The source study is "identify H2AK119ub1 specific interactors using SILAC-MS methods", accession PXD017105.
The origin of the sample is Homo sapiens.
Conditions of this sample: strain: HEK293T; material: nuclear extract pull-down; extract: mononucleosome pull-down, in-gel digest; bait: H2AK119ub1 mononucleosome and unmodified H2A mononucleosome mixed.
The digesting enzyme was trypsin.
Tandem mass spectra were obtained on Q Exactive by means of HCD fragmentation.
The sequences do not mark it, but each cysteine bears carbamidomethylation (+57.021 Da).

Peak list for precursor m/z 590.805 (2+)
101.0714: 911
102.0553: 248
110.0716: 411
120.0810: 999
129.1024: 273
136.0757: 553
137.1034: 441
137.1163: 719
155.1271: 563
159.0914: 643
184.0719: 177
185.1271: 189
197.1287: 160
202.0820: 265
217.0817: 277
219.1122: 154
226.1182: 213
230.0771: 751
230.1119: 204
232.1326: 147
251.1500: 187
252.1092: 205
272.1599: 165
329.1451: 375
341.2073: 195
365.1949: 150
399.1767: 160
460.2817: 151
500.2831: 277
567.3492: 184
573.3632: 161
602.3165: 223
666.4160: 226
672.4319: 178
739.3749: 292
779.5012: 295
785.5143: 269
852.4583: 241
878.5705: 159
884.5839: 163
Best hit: NDVLHNFWK(+8.01) [secure]
Intensity explained: 48%; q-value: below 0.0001; Protein match: TATA box-binding protein-associated factor RNA polymerase I subunit B (TAF1B, Q53T94); Position in protein: 102-110; Species: Homo sapiens; Order not shown by the fragments: N1-D2, N6-F7
Marked peaks:
m/z 120.0810: imm F
m/z 230.0771: b2
m/z 137.1163: y1-H2O
m/z 159.0914: imm W
m/z 155.1271: y1
m/z 110.0716: imm H
m/z 329.1451: b3
m/z 739.3749: y5
m/z 202.0820: a2
m/z 852.4583: y6
m/z 602.3165: y4
m/z 341.2073: y2
m/z 399.1767: HNF internal
m/z 365.1949: LHN internal